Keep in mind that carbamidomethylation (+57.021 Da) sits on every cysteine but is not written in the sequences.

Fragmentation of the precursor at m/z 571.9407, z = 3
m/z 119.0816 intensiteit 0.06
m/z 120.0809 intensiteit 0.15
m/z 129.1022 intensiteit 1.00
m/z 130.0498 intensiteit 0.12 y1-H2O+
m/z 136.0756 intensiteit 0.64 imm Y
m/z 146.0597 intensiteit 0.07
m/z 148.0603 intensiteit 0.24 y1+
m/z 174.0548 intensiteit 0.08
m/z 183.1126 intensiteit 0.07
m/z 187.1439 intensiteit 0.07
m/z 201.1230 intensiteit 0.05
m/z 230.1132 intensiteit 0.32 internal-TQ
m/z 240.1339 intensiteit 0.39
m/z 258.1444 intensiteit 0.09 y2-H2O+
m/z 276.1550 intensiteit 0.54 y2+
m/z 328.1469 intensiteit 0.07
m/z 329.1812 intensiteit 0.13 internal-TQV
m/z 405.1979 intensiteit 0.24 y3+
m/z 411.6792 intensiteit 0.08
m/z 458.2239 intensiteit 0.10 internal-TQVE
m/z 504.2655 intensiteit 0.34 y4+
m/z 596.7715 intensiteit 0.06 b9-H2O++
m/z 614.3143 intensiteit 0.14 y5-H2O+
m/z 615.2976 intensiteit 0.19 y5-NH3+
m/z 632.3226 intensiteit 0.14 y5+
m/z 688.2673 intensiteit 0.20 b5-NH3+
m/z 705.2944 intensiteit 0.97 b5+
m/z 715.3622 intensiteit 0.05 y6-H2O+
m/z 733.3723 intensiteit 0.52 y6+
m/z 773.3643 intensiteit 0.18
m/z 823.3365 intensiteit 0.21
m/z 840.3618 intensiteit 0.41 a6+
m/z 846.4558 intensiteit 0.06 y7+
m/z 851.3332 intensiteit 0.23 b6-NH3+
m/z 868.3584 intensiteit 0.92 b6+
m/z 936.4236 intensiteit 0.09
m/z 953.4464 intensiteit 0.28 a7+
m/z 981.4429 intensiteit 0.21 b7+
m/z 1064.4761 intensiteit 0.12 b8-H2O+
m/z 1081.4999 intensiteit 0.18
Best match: NTRW[Dioxidation]DYLTQVEKE
Probability: 0.85
Mods: dioxidation on W4 | Precursor error: -0.2 ppm | Share of listed intensity explained: 73% | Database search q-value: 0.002 | Organism: Homo sapiens

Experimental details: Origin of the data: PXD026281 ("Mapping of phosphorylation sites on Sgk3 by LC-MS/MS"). organism=Homo sapiens. Sample details: strain: HEK 293T cells (expression host); material: purified recombinant Sgk3 protein; extract: GluC digest. Proteins were digested with Glu-C. Data acquired on Q Exactive. Where isotope peaks gave a fragment's charge, it was converted to its singly charged m/z.